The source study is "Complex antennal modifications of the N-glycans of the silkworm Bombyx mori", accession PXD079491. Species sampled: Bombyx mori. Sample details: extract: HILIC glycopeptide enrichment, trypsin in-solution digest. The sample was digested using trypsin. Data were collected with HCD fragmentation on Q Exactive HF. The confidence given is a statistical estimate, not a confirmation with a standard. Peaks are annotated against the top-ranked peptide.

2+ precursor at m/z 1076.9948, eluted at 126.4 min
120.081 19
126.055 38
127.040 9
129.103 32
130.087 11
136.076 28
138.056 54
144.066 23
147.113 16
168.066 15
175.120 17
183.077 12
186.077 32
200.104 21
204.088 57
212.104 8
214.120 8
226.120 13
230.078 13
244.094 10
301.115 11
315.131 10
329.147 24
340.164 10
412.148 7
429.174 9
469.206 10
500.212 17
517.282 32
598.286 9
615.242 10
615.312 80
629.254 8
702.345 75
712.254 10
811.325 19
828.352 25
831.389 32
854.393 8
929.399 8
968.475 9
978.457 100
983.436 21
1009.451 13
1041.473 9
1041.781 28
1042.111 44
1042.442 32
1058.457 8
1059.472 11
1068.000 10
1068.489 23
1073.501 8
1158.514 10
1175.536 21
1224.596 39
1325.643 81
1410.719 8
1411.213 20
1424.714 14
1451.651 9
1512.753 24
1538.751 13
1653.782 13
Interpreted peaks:
  147.113 y1 +K
  615.312 y5
  702.345 y6 +S
  831.389 y7 +E
  978.457 y8 +F
  1224.596 y10 +FV
  1325.643 y11 +T
  1424.714 y12 +V
  1538.751 y13 +N
  1653.782 y14 +D
  1041.473 y18++
  200.104 b2 +AQ
  315.131 b3 +D
  429.174 b4 +N
  500.212 b5 +A
  615.242 b6 +D
  828.352 b8 +NV
  929.399 b9 +T
  1175.536 b11 +FV
  1451.651 b13 +FE
  129.103 y1-H2O
  130.087 y1-NH3
  598.286 y5-NH3
  854.393 y15-NH3++
  183.077 b2-NH3
  412.148 b4-NH3
  712.254 b7-NH3
  811.325 b8-NH3
  1058.457 b10-H2O
  1158.514 b11-NH3
  1068.000 precursor-H2O++
  1068.489 precursor-NH3++
  212.104 int(PN)
  214.120 int(NV)
  230.078 int(DN)
  244.094 int(QD)
  301.115 int(DNA)
  329.147 int(DNV)
  340.164 int(PNQ)
  469.206 int(PNQE)
  120.081 imm(F)
Peptide candidates:
1) AQDNADNVTFVFESPNQEK - secure, 99%
PTMs: none | Molecular formula: C92H137N25O35 | Monoisotopic mass: 2151.9709 Da | Cleavages seen: 14 of 18 | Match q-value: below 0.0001 | Taxon: Bombyx mori | Precursor neutral mass: 2151.975 Da | Order not shown by the fragments: F10-V11, P15-E18